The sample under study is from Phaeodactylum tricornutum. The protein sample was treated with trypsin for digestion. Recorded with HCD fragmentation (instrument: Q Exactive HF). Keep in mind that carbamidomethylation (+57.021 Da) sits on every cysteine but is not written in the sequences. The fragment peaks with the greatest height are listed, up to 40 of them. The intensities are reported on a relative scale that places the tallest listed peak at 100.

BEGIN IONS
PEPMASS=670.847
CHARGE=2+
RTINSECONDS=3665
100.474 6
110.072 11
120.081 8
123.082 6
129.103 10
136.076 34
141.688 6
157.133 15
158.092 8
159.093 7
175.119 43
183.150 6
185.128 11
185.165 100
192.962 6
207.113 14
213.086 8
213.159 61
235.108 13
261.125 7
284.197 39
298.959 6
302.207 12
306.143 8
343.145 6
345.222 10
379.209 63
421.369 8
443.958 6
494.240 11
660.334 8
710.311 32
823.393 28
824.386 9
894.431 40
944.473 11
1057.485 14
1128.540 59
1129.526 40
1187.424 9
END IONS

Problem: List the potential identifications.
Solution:
1) VIAYAISEDGFR [near certain, 99%]

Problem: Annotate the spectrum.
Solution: y1 (175.119) | y3 (379.209) | y4 (494.240) | y6 (710.311) | y7 (823.393) | y8 (894.431) | y9 (1057.485) | y10 (1128.540) | b2 (213.159) | b3 (284.197) | y1-NH3 (158.092) | b9-H2O (944.473) | a2 (185.165) | internal IA-CO (157.133) | internal IA (185.128) | internal AY-CO (207.113) | internal AY (235.108) | internal AYA (306.143) | immonium F (120.081) | immonium Y (136.076)

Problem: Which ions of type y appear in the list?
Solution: y1, y3, y4, y6, y7, y8, y9 and y10.